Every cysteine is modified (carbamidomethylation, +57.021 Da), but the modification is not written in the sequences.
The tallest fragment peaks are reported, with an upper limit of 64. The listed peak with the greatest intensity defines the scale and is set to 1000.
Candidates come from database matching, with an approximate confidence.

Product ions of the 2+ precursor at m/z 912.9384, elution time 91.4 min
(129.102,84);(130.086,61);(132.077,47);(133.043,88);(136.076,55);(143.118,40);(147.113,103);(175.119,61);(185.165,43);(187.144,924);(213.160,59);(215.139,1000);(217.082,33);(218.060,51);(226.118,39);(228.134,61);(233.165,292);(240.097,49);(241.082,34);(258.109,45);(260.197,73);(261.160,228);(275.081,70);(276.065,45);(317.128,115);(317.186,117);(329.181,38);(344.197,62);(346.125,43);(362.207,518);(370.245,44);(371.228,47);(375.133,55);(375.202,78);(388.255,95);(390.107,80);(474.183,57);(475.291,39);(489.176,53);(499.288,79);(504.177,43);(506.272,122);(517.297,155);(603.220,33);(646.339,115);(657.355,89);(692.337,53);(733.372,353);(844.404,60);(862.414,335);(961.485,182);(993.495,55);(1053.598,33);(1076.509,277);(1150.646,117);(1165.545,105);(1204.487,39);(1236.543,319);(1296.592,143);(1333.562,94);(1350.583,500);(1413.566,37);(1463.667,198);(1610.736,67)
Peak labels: 175.119 y1 +R | 506.272 y4 +PYA | 692.337 y6 +GE | 993.495 y9 +TSL | 1165.545 y11 +GD | 1296.592 y12 +M | 213.160 b2 +VL | 185.165 a2 | 133.043 Imm-C(cam) | 136.076 Imm-Y
Peptide matches:
1. VLCGVMGDTSLGEPYAR - 0.90
Modified residues: only the fixed ones | Precursor error: +4.2 ppm | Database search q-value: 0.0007 | From protein: Serine protease 59, putative (prss59, A0A8C4GZ37) | Taxon: Dicentrarchus labrax | Observed mass: 1823.862 Da

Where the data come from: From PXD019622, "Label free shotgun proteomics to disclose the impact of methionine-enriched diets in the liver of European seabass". The sample material stems from Dicentrarchus labrax. Conditions of this sample: material: liver; time: 85 days of feeding. Proteins were digested with trypsin. Mass spectrometer used: Q Exactive.